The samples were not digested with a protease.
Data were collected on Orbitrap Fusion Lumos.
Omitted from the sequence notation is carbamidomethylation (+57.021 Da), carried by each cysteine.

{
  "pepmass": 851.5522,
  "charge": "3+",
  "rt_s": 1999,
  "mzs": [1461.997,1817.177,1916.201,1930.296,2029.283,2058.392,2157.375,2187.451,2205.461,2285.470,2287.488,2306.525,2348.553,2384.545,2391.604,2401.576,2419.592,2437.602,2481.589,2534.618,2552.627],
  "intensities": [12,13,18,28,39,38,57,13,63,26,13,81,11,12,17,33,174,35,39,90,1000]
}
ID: APVKKLVVKGGKKKKQVLKFTLD
Probability correct: 99%
Mods: none
Formula: C120H214N32O28
Monoisotopic mass: 2551.6305 Da
Intensity explained: 91%
Cleavages seen: 12 of 22
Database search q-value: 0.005
Residues the ladder does not order: V7-K14, K15-L18
Marked peaks: b14 at 1461.997; y17 at 1916.201; b18 at 1930.296; y18 at 2029.283; b19 at 2058.392; y19 at 2157.375; b20-H2O at 2187.451; b20 at 2205.461; y20 at 2285.470; b21 at 2306.525; y21 at 2384.545; a22 at 2391.604; b22-H2O at 2401.576; b22 at 2419.592; y22 at 2481.589; precursor at 2552.627